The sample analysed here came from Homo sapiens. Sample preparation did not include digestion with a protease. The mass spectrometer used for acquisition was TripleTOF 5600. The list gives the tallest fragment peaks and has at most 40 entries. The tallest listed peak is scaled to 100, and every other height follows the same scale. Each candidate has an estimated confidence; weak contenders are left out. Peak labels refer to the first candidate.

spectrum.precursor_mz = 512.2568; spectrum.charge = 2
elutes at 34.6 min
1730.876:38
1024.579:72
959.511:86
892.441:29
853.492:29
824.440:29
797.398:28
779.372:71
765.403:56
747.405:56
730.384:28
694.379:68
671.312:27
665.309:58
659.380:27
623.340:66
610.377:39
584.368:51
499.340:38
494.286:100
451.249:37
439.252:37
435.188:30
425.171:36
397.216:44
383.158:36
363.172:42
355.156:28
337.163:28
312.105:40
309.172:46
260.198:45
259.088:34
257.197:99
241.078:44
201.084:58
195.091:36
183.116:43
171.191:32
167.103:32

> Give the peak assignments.
260.198: y2
623.340: y5
694.379: y6
765.403: y7
259.088: b2
747.405: y7-H2O
241.078: b2-H2O
383.158: b4-H2O
435.188: internal AAEY

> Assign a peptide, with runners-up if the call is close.
#1 EEAAEYAKL, 99%

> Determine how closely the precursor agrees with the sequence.
Since the calculated m/z is 512.2533, the error works out to +6.8 ppm.

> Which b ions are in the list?
b2.

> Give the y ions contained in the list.
y2, y5, y6 and y7.

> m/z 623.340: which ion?
Assignment for m/z 623.340: y5, i.e. the last 5 residues (EYAKL), charge 1+.